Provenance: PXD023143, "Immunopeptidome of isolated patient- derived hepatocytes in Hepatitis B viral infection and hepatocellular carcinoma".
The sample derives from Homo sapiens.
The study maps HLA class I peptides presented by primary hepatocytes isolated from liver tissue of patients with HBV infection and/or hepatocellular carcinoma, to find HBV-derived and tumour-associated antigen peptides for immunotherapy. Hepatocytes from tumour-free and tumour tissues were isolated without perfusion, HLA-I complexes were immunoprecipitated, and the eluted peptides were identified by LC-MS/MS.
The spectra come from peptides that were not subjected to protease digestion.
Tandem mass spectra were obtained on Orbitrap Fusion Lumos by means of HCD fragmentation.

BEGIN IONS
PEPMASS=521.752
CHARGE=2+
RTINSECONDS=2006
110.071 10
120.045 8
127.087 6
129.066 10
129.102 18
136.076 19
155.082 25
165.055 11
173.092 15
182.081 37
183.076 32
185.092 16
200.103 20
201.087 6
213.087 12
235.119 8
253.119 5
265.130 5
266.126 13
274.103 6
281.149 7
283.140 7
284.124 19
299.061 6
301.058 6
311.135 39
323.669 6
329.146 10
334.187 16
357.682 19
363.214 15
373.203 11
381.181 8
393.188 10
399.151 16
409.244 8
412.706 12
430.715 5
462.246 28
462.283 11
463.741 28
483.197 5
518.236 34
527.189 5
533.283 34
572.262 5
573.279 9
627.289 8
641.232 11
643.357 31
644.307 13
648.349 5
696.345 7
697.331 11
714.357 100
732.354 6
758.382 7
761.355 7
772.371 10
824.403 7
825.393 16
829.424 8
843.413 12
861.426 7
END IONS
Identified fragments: 182.081 (y1 +Y) | 253.119 (y2 +A) | 381.181 (y3 +Q) | 518.236 (y4 +H) | 714.357 (y6 +PV) | 357.682 (y6²⁺) | 201.087 (b2 +EA) | 329.146 (b3 +Q) | 861.426 (b8) | 697.331 (y6-NH3) | 825.393 (y7-NH3) | 183.076 (b2-H2O) | 311.135 (b3-H2O) | 772.371 (b7-H2O) | 843.413 (b8-H2O) | 173.092 (a2) | 200.103 (internal AQ) | 266.126 (internal HQ) | 334.187 (internal PVH) | 462.246 (internal QPVH) | 533.283 (internal PVHQA) | 110.071 (H immonium) | 136.076 (Y immonium)
Leading candidate: EAQPVHQAY, confident
Modified residues: none | Formula: C46H67N13O15 | Intensity explained: 54% | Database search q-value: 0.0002 | Species: Homo sapiens
Apparently also in the isolation window: DPADPHKVY (2+, m/z 521.25): 213.087 (b2) | 281.149 (y2) | 284.124 (b3) | 399.151 (b4) | 409.244 (y3) | 643.357 (y5) | 758.382 (y6) | 761.355 (b7) | 829.424 (y7)